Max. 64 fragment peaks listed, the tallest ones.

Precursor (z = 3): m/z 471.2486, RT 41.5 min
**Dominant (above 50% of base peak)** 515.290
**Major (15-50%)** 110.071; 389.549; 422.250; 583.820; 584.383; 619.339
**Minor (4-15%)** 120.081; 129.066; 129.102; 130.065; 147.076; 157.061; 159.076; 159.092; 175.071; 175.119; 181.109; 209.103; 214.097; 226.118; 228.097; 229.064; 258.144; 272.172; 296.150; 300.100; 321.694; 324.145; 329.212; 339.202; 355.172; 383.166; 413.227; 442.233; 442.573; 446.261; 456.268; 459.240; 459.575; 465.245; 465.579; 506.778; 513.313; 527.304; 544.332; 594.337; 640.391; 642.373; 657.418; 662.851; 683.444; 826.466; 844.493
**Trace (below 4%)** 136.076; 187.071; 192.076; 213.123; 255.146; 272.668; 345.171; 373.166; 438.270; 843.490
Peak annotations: 175.119 (y1) | 544.332 (y5) | 272.668 (y5++) | 657.418 (y6) | 329.212 (y6++) | 843.490 (y7) | 422.250 (y7++) | 515.290 (y8++) | 583.820 (y9++) | 389.549 (y9+++) | 619.339 (y10++) | 413.227 (y10+++) | 662.851 (y11++) | 175.071 (b2) | 383.166 (b4) | 456.268 (y4-NH3) | 527.304 (y5-NH3) | 640.391 (y6-NH3) | 826.466 (y7-NH3) | 506.778 (y8-NH3++) | 157.061 (b2-H2O) | 228.097 (b3-H2O) | 147.076 (a2) | 355.172 (a4) | 465.245 (p-H2O+++) | 465.579 (p-NH3+++) | 159.076 (internal SA) | 181.109 (internal AH-CO) | 209.103 (internal AH) | 296.150 (internal HW-CO) | 324.145 (internal HW) | 345.171 (internal WW-CO) | 373.166 (internal WW) | 110.071 (immonium H) | 159.092 (immonium W)
Hits: {"SSAHWWLAARAR": "high"}
Elemental formula: C64H94N22O15; Intensity explained: 72%; Bonds covered: 8 of 11; Taxon: Homo sapiens; Measured neutral mass: 1410.724 Da

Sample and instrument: The sample is from Homo sapiens. Protein digestion was performed with trypsin. Fragmentation type: HCD.